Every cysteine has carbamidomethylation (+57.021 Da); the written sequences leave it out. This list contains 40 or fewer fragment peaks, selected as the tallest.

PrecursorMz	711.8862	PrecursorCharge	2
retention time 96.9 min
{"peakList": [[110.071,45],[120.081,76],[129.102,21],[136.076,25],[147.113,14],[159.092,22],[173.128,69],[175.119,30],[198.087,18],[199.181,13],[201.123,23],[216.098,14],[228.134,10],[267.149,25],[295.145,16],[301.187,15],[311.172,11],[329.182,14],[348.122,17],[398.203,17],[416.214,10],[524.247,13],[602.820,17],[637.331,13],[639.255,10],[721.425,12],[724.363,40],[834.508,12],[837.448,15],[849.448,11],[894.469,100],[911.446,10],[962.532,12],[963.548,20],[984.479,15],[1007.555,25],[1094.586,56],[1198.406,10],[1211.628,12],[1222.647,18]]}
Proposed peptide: SIQSLGLSLYADR
Match confidence: very high, 99%
Monoisotopic mass: 1421.7514 Da
Explained intensity: 59%
Measured neutral mass: 1421.758 Da
Termini: one end was not made by the enzyme
Peak assignments: 136.076 imm(Y), 173.128 a2, 175.119 y1, 198.087 int. QS-H2O, 201.123 b2, 216.098 int. QS, 301.187 a3, 311.172 b3-H2O, 329.182 b3, 398.203 b4-H2O, 416.214 b4, 524.247 y4, 602.820 y11-H2O 2+, 637.331 y5, 724.363 y6, 837.448 y7, 894.469 y8, 1007.555 y9, 1094.586 y10, 1222.647 y11

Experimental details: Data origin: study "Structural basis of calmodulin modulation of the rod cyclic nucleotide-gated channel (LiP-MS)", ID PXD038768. The sample was prepared from Bos taurus. Recorded for this sample: material: rod outer segment membranes. Cleaved with trypsin. Tandem mass spectra were obtained on Orbitrap Exploris 480 by means of HCD fragmentation.